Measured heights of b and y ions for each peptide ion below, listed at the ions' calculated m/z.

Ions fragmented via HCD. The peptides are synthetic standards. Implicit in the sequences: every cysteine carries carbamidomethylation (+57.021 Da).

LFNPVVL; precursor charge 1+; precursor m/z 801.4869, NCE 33
231.170 410 y2+
261.160 599 b2+
375.203 999 b3+
427.292 949 y4+
472.255 559 b4+
541.334 70 y5+
571.324 340 b5+
670.392 150 b6+

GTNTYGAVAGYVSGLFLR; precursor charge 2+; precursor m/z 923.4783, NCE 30
175.119 110 y1+
288.203 40 y2+
374.167 90 b4+
435.271 90 y3+
605.377 70 y5+
665.289 30 b7+
692.409 190 y6+
764.357 30 b8+
791.477 160 y7+
954.541 120 y8+
1011.562 739 y9+
1082.599 999 y10+
1181.668 490 y11+
1252.705 130 y12+
1309.726 829 y13+
1472.790 160 y14+

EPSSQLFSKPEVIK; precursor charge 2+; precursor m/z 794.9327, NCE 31
147.113 400 y1+
227.103 160 b2+
260.197 350 y2+
314.135 20 b3+
359.265 150 y3+
401.167 30 b4+
474.282 20 y8++
488.308 40 y4+
529.225 80 b5+
530.824 50 y9++
585.361 999 y5+
594.853 40 y10++
638.369 130 y11++
642.309 110 b6+
665.338 10 b12++
681.885 120 y12++
713.456 230 y6+
721.880 30 b13++
730.411 300 y13++
789.378 50 b7+
800.488 599 y7+
876.410 20 b8+
947.556 979 y8+
1004.505 40 b9+
1060.640 549 y9+
1188.699 110 y10+
1230.600 30 b11+
1275.731 100 y11+
1329.668 40 b12+
1362.763 140 y12+
1442.753 30 b13+

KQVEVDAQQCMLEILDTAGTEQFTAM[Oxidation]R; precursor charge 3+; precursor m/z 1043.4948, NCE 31
175.119 190 y1+
243.140 160 b4++
257.161 40 b2+
322.154 110 y2+
356.229 190 b3+
393.191 190 y3+
485.272 170 b4+
494.239 310 y4+
513.764 80 b9++
584.340 350 b5+
593.780 220 b10++
641.308 260 y5+
659.300 190 b11++
699.367 190 b6+
715.842 220 b12++
769.366 250 y6+
770.404 240 b7+
780.363 310 b13++
836.905 90 b14++
999.456 240 y8+
1026.521 230 b9+
1056.478 999 y9+
1065.514 50 b19++
1127.515 350 y10+
1186.552 150 b10+
1228.563 210 y11+
1317.593 190 b11+
1343.590 410 y12+
1430.677 120 b12+
1456.674 250 y13+
1559.719 210 b13+
1569.758 60 y14+
1672.803 120 b14+

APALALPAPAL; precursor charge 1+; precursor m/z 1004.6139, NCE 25
169.097 30 b2+
240.134 20 b3+
300.192 330 y3+
353.218 130 b4+
371.229 20 y4+
424.255 290 b5+
468.282 979 y5+
537.340 999 b6+
581.366 210 y6+
634.392 90 b7+
652.403 40 y7+
705.429 549 b8+
765.487 20 y8+
802.482 20 b9+
873.519 110 b10+
933.577 10 y10+

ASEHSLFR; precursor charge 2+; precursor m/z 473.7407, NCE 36
159.076 70 b2+
175.119 250 y1+
322.187 120 y2+
330.185 430 y5++
394.706 30 y6++
425.178 20 b4+
435.271 200 y3+
438.222 100 y7++
512.210 30 b5+
522.303 999 y4+
659.362 430 y5+
788.405 140 y6+
875.437 60 y7+